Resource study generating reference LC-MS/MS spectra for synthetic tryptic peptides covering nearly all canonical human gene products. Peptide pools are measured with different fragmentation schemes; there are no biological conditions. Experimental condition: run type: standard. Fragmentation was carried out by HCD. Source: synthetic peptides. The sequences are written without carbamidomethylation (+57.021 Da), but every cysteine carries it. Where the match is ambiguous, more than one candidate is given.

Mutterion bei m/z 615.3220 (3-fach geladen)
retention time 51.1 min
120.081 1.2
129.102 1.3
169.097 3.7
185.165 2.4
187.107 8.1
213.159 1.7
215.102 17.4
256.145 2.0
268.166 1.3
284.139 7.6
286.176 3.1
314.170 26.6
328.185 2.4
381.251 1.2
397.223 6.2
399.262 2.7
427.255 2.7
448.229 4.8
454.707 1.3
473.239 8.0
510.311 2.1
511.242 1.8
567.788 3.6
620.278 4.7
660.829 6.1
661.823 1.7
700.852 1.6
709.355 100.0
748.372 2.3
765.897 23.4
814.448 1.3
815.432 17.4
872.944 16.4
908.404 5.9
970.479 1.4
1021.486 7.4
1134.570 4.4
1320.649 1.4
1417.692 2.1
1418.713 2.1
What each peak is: y11(2+) at 709.355, b3 at 314.170, y12(2+) at 765.897, b2 at 215.102, y13(2+) at 815.432, y14(2+) at 872.944, a2 at 187.107, int(PW) at 284.139, y8 at 1021.486, int(LPW) at 397.223, y10(2+) at 660.829, y7 at 908.404, y3 at 448.229, y5 at 620.278, y9 at 1134.570, y9(2+) at 567.788, a3 at 286.176, b4 at 427.255, a4 at 399.262, int(DVL) at 328.185, int(VL-CO) at 185.165, y6 at 748.372, y11 at 1417.692, int(LPWI) at 510.311, int(PW-CO) at 256.145, y8(2+) at 511.242, int(VL) at 213.159, y10 at 1320.649, y7(2+) at 454.707
What it could be:
#1 VDVLPWIICKGDWSR (confidence 99%)
PTMs: only the fixed ones
Calculated monoisotopic mass: 1842.9451 Da
Share of listed intensity explained: 92%
Measured neutral mass: 1842.944 Da
Stretches of unproven order: G11-D12, W13-R15